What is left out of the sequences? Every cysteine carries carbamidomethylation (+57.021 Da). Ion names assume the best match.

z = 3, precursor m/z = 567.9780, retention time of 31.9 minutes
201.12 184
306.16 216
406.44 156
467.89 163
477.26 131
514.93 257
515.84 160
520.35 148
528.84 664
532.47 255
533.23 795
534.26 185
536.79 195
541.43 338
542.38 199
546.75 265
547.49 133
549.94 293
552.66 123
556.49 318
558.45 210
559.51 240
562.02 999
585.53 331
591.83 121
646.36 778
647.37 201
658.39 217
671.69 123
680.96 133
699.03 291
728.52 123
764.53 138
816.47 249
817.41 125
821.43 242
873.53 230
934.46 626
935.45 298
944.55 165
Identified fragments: 306.16 is y2; 533.23 is y4; 646.36 is y5; 816.47 is y7; 873.53 is y8; 944.55 is y9; 536.79 is y10^2; 528.84 is b10^2; 585.53 is b11^2; 699.03 is b13^2; 764.53 is b14^2; 406.44 is b7-18^2; 562.02 is precursor-18^3; 534.26 is y4+i; 647.37 is y5+i; 817.41 is y7+i
Best candidate: QKEMLQAGGLINLMR
Conf.: high, 99%
Modifications: none
Chemical formula: C72H128N22O21S2
Monoisotopic mass: 1700.9066 Da
Mass error: +3.3 ppm
Intensity explained: 52%
Residues whose order the peaks leave open: Q1-L5, G9-L10, N12-L13

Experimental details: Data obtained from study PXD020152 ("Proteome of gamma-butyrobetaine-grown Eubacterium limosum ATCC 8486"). The sample derives from Eubacterium limosum. Experimental condition: strain: ATCC 8486; genome: CP019962.1; material: cells; treatment: gamma-butyrobetaine as growth substrate; dose: 50 mM; medium: defined anaerobic low salt medium. Enzymatic digestion was performed using trypsin. Acquired on Orbitrap Fusion. The fragment scans are low resolution (about ±0.5 m/z).